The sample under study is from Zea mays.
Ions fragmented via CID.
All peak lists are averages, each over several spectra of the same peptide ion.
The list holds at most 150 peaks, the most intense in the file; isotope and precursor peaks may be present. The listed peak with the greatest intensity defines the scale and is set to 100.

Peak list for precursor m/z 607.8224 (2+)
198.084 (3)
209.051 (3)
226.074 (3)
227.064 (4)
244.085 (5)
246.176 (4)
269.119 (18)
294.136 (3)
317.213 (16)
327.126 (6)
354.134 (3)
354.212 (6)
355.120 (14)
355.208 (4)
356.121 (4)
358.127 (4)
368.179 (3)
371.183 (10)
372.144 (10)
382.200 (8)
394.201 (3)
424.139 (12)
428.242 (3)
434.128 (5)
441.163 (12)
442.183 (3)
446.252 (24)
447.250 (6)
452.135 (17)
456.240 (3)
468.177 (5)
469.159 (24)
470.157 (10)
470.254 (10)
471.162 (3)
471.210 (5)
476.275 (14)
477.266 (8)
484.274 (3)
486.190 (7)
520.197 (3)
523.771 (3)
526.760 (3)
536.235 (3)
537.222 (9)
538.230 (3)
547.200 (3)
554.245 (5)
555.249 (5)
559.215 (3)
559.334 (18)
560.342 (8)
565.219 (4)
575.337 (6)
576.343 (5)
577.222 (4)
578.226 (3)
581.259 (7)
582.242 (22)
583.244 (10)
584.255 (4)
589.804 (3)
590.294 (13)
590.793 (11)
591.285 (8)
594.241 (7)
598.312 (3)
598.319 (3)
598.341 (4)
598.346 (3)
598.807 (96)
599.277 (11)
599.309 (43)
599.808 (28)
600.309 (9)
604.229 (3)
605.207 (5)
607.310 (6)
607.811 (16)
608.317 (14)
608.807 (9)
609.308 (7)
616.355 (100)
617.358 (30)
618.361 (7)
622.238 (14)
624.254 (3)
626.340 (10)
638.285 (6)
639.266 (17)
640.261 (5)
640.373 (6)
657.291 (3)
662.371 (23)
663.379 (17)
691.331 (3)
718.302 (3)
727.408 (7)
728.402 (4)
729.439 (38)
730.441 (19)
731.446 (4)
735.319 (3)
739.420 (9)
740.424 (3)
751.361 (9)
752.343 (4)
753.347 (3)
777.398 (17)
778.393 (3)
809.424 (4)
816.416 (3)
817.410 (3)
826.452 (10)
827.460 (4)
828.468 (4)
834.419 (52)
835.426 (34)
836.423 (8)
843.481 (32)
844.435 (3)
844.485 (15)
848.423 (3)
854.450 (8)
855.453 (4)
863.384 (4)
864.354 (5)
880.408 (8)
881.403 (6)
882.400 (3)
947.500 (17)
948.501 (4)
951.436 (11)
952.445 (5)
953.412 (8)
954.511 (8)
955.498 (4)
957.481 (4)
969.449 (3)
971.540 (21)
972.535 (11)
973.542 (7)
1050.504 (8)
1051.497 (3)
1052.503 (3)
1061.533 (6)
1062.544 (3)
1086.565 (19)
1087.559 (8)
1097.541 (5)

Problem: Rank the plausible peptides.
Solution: QDQNLGLEAVK, 0.99

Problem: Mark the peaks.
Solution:
246.176 → y2
317.213 → y3
446.252 → y4
559.334 → y5
616.355 → y6
729.439 → y7
843.481 → y8
971.540 → y9
1086.565 → y10
244.085 → b2
372.144 → b3
486.190 → b4
599.277 → b5
969.449 → b9
428.242 → y4-H2O
598.341 → y6-H2O
826.452 → y8-NH3
954.511 → y9-NH3
477.266 → y9-H2O++
226.074 → b2-H2O
227.064 → b2-NH3
354.134 → b3-H2O
355.120 → b3-NH3
468.177 → b4-H2O
469.159 → b4-NH3
581.259 → b5-H2O
582.242 → b5-NH3
638.285 → b6-H2O
639.266 → b6-NH3
751.361 → b7-H2O
752.343 → b7-NH3
880.408 → b8-H2O
951.436 → b9-H2O
1050.504 → b10-H2O
598.807 → parent-H2O++
607.811 → parent++
358.127 → int. DQN
371.183 → int. GLEA
471.210 → int. DQNL
356.121 → b3-NH3 isotope
447.250 → y4 isotope
470.157 → b4-NH3 isotope
471.162 → b4-NH3 2nd isotope
560.342 → y5 isotope
583.244 → b5-NH3 isotope
584.255 → b5-NH3 2nd isotope
599.309 → parent-H2O++ isotope
599.808 → parent-H2O++ 2nd isotope
600.309 → parent-H2O++ 3rd isotope
608.317 → parent++ isotope
617.358 → y6 isotope
618.361 → y6 2nd isotope
640.261 → b6-NH3 isotope
730.441 → y7 isotope
731.446 → y7 2nd isotope
753.347 → b7-NH3 isotope
827.460 → y8-NH3 isotope
828.468 → y8-NH3 2nd isotope
844.485 → y8 isotope
881.403 → b8-H2O isotope
882.400 → b8-H2O 2nd isotope
952.445 → b9-H2O isotope
972.535 → y9 isotope
973.542 → y9 2nd isotope
1051.497 → b10-H2O isotope
1052.503 → b10-H2O 2nd isotope
1087.559 → y10 isotope

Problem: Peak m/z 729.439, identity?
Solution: At m/z 729.439: y7, corresponding to the last 7 residues (LGLEAVK), charge 1+.